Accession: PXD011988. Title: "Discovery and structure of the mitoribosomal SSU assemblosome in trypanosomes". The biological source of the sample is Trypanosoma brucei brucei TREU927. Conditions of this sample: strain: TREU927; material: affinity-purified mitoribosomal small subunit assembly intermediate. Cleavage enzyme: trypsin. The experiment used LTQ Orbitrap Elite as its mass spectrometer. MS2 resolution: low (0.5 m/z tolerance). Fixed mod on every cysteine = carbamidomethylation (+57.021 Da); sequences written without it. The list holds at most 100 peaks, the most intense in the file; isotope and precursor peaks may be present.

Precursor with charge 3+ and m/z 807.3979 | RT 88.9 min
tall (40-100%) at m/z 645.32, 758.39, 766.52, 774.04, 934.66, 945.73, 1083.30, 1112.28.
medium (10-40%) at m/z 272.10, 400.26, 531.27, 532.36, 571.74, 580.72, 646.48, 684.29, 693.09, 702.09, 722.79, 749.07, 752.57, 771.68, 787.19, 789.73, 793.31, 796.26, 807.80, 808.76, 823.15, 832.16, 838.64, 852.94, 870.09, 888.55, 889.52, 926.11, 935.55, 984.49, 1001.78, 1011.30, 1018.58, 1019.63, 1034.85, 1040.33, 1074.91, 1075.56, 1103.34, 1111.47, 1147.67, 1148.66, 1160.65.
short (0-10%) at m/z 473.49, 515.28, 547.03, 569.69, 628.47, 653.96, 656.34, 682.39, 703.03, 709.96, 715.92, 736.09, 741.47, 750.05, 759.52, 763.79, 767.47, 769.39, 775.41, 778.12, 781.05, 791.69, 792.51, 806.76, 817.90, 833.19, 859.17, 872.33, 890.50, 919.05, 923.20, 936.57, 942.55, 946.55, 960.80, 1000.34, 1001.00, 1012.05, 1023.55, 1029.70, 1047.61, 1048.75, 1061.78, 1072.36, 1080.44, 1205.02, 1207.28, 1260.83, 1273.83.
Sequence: TPGPTVEEITLLEEMINMQPR + a sodium ion in place of a proton (+21.982 Da) (site open) (very likely)
Species: Trypanosoma brucei | Precursor neutral mass: 2419.172 Da
What each peak is: 272.10: y2 | 400.26: y3 | 531.27: y4 | 645.32: y5 | 758.39: y6 | 889.52: y7 | 1018.58: y8 | 1147.67: y9 | 870.09: y14(2+) | 934.66: y15(2+) | 1034.85: y17(2+) | 1083.30: y18(2+) | 1111.47: y19(2+) | 682.39: b7 | 1047.61: b10 | 1160.65: b11 | 580.72: b11(2+) | 1273.83: b12 | 702.09: b13(2+) | 766.52: b14(2+) | 832.16: b15(2+) | 888.55: b16(2+) | 945.73: b17(2+) | 1011.30: b18(2+) | 741.47: y6-NH3 | 515.28: b10-H2O(2+) | 693.09: b13-H2O(2+) | 823.15: b15-H2O(2+) | 646.48: y5 13C | 759.52: y6 13C | 890.50: y7 13C | 1019.63: y8 13C | 1048.75: b10 13C